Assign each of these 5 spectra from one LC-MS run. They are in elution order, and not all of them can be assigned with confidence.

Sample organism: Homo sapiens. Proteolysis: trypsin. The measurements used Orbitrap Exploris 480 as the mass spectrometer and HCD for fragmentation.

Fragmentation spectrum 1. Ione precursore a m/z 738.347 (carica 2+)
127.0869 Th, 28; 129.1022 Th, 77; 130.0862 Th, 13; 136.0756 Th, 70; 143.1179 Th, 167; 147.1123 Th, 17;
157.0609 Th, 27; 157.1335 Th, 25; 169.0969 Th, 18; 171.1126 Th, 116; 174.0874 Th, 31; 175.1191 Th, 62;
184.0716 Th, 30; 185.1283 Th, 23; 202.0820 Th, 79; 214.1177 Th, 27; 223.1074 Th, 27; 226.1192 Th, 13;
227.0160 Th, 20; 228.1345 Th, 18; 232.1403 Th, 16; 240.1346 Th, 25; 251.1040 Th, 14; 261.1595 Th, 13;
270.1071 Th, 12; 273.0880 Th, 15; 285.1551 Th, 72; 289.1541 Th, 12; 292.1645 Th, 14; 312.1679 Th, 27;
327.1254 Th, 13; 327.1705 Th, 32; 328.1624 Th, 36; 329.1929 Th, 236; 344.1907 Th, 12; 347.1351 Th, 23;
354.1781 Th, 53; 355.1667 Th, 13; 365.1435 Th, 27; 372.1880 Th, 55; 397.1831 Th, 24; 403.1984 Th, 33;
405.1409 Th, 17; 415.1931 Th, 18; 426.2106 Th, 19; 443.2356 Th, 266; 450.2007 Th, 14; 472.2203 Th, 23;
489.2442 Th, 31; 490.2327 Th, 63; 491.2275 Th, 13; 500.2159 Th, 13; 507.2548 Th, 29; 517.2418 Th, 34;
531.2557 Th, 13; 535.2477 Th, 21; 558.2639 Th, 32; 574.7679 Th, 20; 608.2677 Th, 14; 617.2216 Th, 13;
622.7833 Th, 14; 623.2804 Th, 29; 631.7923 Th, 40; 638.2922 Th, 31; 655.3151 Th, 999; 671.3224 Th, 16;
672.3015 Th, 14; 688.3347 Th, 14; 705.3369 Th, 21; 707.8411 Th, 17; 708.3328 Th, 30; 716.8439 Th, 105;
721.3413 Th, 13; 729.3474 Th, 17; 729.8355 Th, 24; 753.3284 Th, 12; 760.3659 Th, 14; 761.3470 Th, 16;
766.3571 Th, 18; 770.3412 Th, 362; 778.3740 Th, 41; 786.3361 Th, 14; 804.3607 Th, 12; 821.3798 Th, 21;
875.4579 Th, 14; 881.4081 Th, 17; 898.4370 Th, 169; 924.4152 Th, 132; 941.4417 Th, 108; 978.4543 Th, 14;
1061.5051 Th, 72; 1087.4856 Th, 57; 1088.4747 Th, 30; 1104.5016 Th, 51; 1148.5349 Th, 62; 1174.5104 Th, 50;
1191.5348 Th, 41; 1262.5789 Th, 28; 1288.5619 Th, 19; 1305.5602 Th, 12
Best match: unassigned

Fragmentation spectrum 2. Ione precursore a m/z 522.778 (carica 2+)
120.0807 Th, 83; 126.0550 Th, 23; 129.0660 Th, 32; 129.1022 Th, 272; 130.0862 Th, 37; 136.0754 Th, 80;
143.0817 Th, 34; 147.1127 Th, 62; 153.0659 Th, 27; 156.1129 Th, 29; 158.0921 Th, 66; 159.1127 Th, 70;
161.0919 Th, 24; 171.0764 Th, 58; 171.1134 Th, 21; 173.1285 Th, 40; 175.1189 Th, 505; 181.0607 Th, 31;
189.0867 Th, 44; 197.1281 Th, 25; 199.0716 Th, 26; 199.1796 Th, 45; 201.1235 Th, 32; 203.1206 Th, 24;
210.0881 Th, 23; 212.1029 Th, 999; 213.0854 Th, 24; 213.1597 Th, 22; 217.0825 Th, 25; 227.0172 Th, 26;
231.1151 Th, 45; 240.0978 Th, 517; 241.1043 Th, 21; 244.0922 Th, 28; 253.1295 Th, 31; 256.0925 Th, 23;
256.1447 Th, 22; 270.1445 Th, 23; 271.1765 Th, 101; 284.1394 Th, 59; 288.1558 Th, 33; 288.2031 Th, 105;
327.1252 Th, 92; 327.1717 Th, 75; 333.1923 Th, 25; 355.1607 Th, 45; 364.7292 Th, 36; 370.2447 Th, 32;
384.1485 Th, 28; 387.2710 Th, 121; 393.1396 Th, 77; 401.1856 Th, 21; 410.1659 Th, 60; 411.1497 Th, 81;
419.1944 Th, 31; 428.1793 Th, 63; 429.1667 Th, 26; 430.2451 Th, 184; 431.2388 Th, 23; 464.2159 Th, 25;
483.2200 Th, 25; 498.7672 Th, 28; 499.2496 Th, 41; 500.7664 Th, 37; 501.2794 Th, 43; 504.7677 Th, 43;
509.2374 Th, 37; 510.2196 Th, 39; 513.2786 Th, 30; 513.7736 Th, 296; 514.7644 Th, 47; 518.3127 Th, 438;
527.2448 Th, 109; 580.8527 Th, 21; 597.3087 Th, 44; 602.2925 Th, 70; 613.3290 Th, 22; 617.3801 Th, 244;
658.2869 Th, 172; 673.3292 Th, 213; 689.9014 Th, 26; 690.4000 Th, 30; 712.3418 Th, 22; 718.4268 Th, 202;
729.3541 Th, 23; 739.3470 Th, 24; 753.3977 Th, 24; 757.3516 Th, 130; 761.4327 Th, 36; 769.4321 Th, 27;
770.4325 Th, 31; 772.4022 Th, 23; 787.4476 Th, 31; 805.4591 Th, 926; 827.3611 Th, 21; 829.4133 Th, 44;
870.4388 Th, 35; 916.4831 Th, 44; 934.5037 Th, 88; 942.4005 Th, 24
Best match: QE(-h2o)STVMVLR [medium, 80%]
Fragment annotation: {"y1-NH3": 158.0921, "int ST-CO": 161.0919, "int E(-h2o)S-CO": 171.0764, "int TV-CO": 173.1285, "y1": 175.1189, "int E(-h2o)S-H2O": 181.0607, "int ST": 189.0867, "int E(-h2o)S": 199.0716, "int TV": 201.1235, "int VM-CO": 203.1206, "a2": 212.1029, "int VL": 213.1597, "int VM": 231.1151, "b2": 240.0978, "int STV-H2O": 270.1445, "y2-NH3": 271.1765, "int STV": 288.1558, "y2": 288.2031, "y3-NH3": 370.2447, "y3": 387.2710, "b4-H2O": 410.1659, "b4-NH3": 411.1497, "int STVM": 419.1944, "b4": 428.1793, "a5": 499.2496, "b5-H2O": 509.2374, "b5-NH3": 510.2196, "prec-H2O++": 513.7736, "y4": 518.3127, "b5": 527.2448, "y5": 617.3801, "b6": 658.2869, "y6": 718.4268, "b7-H2O": 739.3470, "b7": 757.3516, "y7-H2O": 787.4476, "y7": 805.4591, "b8": 870.4388, "y8": 916.4831}

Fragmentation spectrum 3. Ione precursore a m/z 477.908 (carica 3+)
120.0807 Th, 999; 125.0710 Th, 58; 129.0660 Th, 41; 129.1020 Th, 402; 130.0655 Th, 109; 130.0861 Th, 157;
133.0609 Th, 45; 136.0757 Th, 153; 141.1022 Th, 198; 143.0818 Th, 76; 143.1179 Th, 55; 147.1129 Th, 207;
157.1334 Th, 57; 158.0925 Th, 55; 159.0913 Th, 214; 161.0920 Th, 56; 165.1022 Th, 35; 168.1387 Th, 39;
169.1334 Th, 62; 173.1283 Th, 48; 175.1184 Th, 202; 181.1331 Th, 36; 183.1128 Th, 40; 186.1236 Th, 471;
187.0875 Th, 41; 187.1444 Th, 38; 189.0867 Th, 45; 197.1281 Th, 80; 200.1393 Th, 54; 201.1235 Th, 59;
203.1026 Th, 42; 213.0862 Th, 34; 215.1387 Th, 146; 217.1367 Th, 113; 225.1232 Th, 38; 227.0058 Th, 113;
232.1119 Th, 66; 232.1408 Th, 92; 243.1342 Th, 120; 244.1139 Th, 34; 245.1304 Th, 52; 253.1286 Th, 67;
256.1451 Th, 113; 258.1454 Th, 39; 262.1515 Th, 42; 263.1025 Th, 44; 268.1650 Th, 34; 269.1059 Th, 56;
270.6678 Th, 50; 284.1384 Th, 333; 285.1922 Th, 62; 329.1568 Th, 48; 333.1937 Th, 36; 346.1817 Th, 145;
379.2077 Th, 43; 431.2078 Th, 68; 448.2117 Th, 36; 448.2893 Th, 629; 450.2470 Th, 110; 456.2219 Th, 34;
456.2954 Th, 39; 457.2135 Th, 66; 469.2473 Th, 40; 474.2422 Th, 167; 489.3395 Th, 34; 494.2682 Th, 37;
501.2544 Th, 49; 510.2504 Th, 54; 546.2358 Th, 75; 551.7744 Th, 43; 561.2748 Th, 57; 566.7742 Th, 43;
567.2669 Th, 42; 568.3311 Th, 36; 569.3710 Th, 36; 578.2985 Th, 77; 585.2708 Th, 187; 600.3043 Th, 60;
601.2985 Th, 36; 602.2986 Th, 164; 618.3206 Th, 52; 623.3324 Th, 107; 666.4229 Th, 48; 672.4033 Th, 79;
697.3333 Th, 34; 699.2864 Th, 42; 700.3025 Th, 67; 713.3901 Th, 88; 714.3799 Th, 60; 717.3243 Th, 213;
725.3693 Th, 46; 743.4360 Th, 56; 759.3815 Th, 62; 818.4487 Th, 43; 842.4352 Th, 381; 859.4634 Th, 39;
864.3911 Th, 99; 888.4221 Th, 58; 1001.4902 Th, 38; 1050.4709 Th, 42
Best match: (cam)-KVPWFDQQNGR [low, 50%] or K(cam)VPWFDQQNGR [very low, 35%]
Same sequence; the site is what is uncertain.
Fragment annotation, assuming the first: {"immonium F": 120.0807, "y1-NH3": 158.0925, "immonium W": 159.0913, "y1": 175.1184, "b3-NH3++": 183.1128, "b1": 186.1236, "y2": 232.1408, "b2-NH3": 268.1650, "b2": 285.1922, "y3-NH3": 329.1568, "y3": 346.1817, "int PWF": 431.2078, "y4-NH3": 457.2135, "y4": 474.2422, "int PWFD": 546.2358, "b4": 568.3311, "y5-NH3": 585.2708, "y5": 602.2986, "y6-NH3": 700.3025, "y6": 717.3243, "y7": 864.3911, "y8": 1050.4709}

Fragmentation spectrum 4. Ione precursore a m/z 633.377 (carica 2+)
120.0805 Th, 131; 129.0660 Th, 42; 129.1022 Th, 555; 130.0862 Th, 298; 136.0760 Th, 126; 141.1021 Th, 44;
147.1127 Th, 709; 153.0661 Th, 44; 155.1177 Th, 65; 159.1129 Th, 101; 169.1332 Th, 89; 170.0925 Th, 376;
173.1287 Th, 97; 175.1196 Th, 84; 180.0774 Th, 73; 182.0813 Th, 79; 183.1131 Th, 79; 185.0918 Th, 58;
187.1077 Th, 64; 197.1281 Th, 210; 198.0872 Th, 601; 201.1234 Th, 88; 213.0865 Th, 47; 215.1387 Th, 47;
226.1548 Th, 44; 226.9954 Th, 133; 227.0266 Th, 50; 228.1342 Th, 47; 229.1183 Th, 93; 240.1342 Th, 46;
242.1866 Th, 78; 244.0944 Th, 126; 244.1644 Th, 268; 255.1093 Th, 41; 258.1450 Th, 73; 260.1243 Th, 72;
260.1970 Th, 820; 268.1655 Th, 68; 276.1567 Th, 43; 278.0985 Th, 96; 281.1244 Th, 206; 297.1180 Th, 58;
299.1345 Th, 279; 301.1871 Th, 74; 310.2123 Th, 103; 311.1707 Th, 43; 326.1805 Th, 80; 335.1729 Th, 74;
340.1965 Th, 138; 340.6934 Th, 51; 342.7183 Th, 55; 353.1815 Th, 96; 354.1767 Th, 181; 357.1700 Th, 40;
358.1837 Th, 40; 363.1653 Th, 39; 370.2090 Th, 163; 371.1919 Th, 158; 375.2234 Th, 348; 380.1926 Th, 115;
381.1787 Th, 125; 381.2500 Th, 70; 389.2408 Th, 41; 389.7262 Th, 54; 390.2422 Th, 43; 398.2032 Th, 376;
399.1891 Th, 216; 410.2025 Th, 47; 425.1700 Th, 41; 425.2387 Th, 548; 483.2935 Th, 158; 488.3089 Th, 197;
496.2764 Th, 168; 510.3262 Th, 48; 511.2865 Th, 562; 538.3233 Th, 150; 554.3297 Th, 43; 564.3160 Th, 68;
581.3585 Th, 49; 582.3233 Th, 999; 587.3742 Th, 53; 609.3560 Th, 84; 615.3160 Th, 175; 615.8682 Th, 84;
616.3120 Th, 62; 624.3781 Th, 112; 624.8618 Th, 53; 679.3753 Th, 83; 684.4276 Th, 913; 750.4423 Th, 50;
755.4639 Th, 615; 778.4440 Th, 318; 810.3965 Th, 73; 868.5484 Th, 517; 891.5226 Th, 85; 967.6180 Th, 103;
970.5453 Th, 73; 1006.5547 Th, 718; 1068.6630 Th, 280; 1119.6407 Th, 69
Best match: QS(-h2o)TVLAPVIDLK [fairly high, 90%]
Bond coverage: 10 of 11
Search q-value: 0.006
Fragment annotation: {"y1-H2O": 129.1022, "y1-NH3": 130.0862, "y1": 147.1127, "int PV-CO": 169.1332, "a2": 170.0925, "int TV-CO": 173.1287, "b2-H2O": 180.0774, "int TV-H2O": 183.1131, "int PV": 197.1281, "b2": 198.0872, "int TV": 201.1234, "int ID": 229.1183, "y2-H2O": 242.1866, "y2": 260.1970, "int APV": 268.1655, "b3-H2O": 281.1244, "b3": 299.1345, "int PVI": 310.2123, "y6++": 342.7183, "a4": 370.2090, "y3": 375.2234, "b4-H2O": 380.1926, "b4-NH3": 381.1787, "int VLAP": 381.2500, "b4": 398.2032, "int PVID": 425.2387, "a5": 483.2935, "y4": 488.3089, "b5": 511.2865, "int PVIDL": 538.3233, "a6": 554.3297, "b6-H2O": 564.3160, "b6": 582.3233, "y5": 587.3742, "prec-NH3++": 624.8618, "b7": 679.3753, "y6": 684.4276, "y7": 755.4639, "b8": 778.4440, "y8": 868.5484, "b9": 891.5226, "y9": 967.6180, "b10": 1006.5547, "y10": 1068.6630, "b11": 1119.6407}

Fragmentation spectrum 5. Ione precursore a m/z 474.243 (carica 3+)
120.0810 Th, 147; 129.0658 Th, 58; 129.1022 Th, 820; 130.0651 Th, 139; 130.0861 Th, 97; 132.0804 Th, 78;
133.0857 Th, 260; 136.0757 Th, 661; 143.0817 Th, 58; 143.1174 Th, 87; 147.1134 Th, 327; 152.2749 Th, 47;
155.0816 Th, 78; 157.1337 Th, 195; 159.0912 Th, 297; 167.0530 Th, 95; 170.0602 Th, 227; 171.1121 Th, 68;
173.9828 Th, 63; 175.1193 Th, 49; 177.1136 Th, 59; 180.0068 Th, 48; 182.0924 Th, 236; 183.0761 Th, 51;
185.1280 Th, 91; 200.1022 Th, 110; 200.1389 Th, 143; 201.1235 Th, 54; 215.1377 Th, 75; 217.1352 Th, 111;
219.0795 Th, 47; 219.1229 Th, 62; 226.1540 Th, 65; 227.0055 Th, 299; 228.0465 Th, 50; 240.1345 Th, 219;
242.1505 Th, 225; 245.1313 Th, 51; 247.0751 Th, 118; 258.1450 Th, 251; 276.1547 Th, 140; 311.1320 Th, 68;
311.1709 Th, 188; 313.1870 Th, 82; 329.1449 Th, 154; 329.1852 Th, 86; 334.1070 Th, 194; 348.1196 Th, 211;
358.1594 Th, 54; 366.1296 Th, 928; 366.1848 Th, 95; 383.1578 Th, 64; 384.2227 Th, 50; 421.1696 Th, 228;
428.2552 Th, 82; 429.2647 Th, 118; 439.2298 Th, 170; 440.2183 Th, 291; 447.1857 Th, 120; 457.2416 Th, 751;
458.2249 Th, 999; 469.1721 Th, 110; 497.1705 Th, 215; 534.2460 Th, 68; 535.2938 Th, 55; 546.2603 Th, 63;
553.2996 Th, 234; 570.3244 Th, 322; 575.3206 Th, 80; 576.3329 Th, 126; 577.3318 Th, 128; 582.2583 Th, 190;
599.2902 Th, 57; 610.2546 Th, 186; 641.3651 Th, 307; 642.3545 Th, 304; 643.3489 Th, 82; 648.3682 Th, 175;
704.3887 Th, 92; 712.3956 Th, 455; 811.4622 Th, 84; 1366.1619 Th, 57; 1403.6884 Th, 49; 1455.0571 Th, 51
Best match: YSDMIVAAIQAE(-h2o)K [fairly high, 90%]
Bond coverage: 10 of 12
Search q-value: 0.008
Fragment annotation: {"y1-H2O": 129.1022, "y1-NH3": 130.0861, "immonium Y": 136.0757, "int AA": 143.0817, "int VA-CO": 143.1174, "y1": 147.1134, "int AE(-h2o)-CO": 155.0816, "int AI-CO": 157.1337, "int VA": 171.1121, "int AE(-h2o)": 183.0761, "int AI": 185.1280, "int QA": 200.1022, "int MI-CO": 217.1352, "int DM-CO": 219.0795, "y2-H2O": 240.1345, "int IQ": 242.1505, "int MI": 245.1313, "int DM": 247.0751, "y2": 258.1450, "y3-H2O": 311.1709, "int AIQ": 313.1870, "y3": 329.1852, "int SDM": 334.1070, "b3-H2O": 348.1196, "b3": 366.1296, "int AAIQ": 384.2227, "y4-H2O": 439.2298, "y4-NH3": 440.2183, "y4": 457.2416, "a4": 469.1721, "b4": 497.1705, "y5-NH3": 553.2996, "y5": 570.3244, "a5": 582.2583, "b5": 610.2546, "y6": 641.3651, "y7": 712.3956, "y8": 811.4622}